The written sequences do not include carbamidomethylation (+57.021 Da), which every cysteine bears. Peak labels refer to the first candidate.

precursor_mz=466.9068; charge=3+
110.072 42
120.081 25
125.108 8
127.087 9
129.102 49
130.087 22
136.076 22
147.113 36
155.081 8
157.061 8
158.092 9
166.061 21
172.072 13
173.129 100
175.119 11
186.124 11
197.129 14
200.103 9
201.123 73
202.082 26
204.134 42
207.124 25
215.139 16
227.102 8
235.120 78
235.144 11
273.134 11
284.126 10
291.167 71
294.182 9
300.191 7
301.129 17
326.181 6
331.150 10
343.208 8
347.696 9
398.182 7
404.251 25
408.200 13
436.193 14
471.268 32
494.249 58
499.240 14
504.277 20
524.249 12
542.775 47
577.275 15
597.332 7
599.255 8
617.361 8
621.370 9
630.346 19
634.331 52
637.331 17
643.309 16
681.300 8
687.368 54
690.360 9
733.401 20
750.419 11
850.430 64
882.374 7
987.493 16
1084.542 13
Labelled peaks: 110.072 is Imm-H | 127.087 is internal GP-CO | 129.102 is y1-H2O | 130.087 is y1-NH3 | 136.076 is Imm-Y | 147.113 is y1 | 155.081 is internal GP | 173.129 is a2 | 186.124 is y2-H2O | 201.123 is b2 | 202.082 is internal SN | 204.134 is y2 | 207.124 is internal PH-CO | 227.102 is internal PE | 235.120 is internal PH | 273.134 is internal HY-CO | 284.126 is internal GPE | 291.167 is y3 | 301.129 is internal HY | 398.182 is internal PHY | 404.251 is y4 | 436.193 is internal SNPH | 494.249 is y9^2 | 542.775 is y10^2 | 630.346 is y6 | 643.309 is y12^2 | 681.300 is internal PHYGPE | 687.368 is y7 | 850.430 is y8 | 987.493 is y9 | 1084.542 is y10
First choice: LSNPHYGPEISGK
Probability correct: 99%
Modifications: none
Elemental formula: C62H95N17O20
Precursor error: +3.3 ppm
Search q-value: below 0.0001
Neutral mass: 1397.699 Da
Probable co-eluting peptide: SLVYGAPAR (2+, m/z 467.26): 175.119 is y1 | 300.191 is b3 | 343.208 is y3 | 471.268 is y5 | 634.331 is y6 | 733.401 is y7

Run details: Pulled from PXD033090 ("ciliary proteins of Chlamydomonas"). Sample: Chlamydomonas reinhardtii. Sample conditions: strain: 21gr (CC-1690, mt+); genotype: wild type; material: cilia. The digest was prepared with trypsin. These are HCD spectra acquired on Q Exactive HF.